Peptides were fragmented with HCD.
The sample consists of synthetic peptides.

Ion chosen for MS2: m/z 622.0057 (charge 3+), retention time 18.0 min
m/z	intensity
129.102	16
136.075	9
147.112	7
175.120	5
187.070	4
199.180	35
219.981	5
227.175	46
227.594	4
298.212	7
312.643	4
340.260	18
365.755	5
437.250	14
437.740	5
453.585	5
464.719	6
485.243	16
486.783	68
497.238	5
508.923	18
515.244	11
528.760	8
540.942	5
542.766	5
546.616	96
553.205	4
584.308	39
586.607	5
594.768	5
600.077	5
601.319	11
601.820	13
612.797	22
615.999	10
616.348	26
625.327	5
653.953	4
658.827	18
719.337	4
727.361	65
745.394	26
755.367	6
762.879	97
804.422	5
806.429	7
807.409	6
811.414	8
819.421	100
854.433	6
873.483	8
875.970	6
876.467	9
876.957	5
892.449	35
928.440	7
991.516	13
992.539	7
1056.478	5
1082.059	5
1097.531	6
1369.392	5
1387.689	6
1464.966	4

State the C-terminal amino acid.
Arginine, R.

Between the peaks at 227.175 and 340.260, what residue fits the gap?
Observed 113.085, residue mass 113.084, matched to leucine or isoleucine (L/I).

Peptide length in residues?
The peptide is 16 residues long.

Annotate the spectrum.
175.12: y1 | 616.35: y5 | 745.39: y6 | 873.48: y7 | 437.25: y7^2+ | 486.78: y8^2+ | 601.32: y10^2+ | 658.83: y11^2+ | 727.36: y12^2+ | 762.88: y13^2+ | 508.92: y13^3+ | 819.42: y14^2+ | 546.62: y14^3+ | 875.97: y15^2+ | 584.31: y15^3+ | 227.18: b2 | 340.26: b3 | 892.45: b8 | 991.52: b9 | 199.18: a2 | 616.00: precursor-H2O^3+ | 298.21: int(LIA) | 601.82: y10^2+ M+1 | 876.47: y15^2+ M+1

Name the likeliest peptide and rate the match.
LLIAHDNDVKEANKQR
Match confidence: very strong, 99%
Could also be: none